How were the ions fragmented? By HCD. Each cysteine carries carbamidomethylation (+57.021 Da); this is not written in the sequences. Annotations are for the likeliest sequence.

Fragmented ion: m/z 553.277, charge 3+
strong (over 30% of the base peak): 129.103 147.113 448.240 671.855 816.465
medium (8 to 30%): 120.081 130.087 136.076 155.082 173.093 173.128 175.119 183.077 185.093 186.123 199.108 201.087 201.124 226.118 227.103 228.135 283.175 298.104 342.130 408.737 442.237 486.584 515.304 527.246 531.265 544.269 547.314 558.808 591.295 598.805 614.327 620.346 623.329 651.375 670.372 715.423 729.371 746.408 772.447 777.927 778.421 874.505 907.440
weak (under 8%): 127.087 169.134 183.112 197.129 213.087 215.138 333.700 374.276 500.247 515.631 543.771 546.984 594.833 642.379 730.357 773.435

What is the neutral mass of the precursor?
1656.809 Da, which is the difference m/z − 1.00728 multiplied by 3.

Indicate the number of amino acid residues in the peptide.
15 residues long.

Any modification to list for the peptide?
None.

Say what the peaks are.
y_1-H2O 129.103 | y_1-NH3 130.087 | y_1 147.113 | a_2 173.093 | b_2-H2O 183.077 | b_2 201.087 | int GKP 283.175 | b_3-H2O 298.104 | int DPE 342.130 | y_3 374.276 | y_7++ 408.737 | y_12+++ 448.240 | y_13+++ 486.584 | int PEDGK 527.246 | y_10++ 558.808 | y_11-H2O++ 614.327 | y_5 620.346 | y_11++ 623.329 | y_12++ 671.855 | y_13++ 729.371 | y_7 816.465

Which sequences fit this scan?
EADPEDGKPVMDKVK, confident